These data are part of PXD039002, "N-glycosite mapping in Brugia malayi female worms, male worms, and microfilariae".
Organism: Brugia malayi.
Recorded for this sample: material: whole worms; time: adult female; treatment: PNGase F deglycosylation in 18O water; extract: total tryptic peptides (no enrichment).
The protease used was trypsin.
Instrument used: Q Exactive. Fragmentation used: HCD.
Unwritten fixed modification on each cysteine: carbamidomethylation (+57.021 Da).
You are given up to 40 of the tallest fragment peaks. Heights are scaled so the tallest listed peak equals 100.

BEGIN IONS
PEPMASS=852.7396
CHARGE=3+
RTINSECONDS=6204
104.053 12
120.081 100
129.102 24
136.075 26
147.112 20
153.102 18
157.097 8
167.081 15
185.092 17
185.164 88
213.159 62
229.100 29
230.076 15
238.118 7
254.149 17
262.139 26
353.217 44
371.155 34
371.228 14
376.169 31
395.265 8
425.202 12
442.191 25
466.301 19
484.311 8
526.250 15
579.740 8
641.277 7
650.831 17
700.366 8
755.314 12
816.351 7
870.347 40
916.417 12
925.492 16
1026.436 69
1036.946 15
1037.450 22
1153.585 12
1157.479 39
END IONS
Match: VIISAPSADAPMFVMGVN(deam)NDTYDK
Conf.: high
Alternative assignments: VIISAPSADAPMFVMGVNN(deam)DTYDK (very low)
Positional isomers that this scan does not fully resolve.
Mods: deamidation on N18
Chemical formula: C112H174N26O38S2
Matched intensity: 85%
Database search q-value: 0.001
Residues whose order the peaks leave open: V1-I2, I3-A5, P6-A10, P11-M12, F13-V14, G16-V17
Fragment annotation (first sequence): immonium F (120.081) | a2 (185.164) | y9 (1026.436) | b2 (213.159) | y7 (870.347) | y10 (1157.479) | int(PSAD) (371.155) | int(PMF) (376.169) | int(PM) (229.100) | immonium Y (136.075) | y2 (262.139) | int(PSADA) (442.191) | y1-H2O (129.102) | y19 2+ isotope (1037.450) | y1 (147.112) | b5-H2O (466.301) | int(PS) (185.092) | b10 (925.492) | y19 2+ (1036.946) | int(N(deam)N) (230.076) | y4 (526.250) | int(PS-H2O) (167.081) | y3 (425.202) | immonium M (104.053) | b12 (1153.585) | y6 (755.314) | b4-H2O (395.265) | int(GV) (157.097) | b5 (484.311) | y14 2+ (816.351) | y5 (641.277)